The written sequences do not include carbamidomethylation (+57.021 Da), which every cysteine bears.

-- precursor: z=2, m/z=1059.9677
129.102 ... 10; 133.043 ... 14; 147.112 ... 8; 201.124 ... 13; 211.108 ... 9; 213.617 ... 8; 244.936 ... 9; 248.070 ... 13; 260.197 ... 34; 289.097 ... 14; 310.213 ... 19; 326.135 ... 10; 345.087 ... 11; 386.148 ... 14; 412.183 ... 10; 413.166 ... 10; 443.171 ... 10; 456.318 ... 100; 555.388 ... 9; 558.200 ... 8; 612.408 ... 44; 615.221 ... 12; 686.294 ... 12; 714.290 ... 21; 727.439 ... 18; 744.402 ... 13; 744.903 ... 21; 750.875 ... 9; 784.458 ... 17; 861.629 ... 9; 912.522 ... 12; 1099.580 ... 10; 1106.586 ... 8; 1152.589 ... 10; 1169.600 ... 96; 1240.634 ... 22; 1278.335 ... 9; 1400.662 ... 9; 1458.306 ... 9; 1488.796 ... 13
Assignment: EVDSCQCAPCQGN(+0.98)GVPVLK
ID confidence: 99%
Peak assignments:
- y_4, 456.32
- y_11, 1169.60
- y_6, 612.41
- y_2, 260.20
- y_12, 1240.63
- int PVL, 310.21
- y_7, 727.44
- y_8, 784.46
- int PCQ, 386.15
- Imm-C(cam), 133.04
- int CQ, 289.10
- a_2, 201.12
- int SC, 248.07
- int PCQGN(+0.98)G, 615.22
- y_9, 912.52
- b_4-H2O, 413.17
- int PCQG, 443.17
- y_1-H2O, 129.10
- b_3-H2O, 326.14
- y_13, 1400.66
- y_5, 555.39
- b_2-H2O, 211.11
- y_1, 147.11
- int PCQGN(+0.98), 558.20

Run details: Peptides were generated by digestion with trypsin. The peptides were measured on Q Exactive.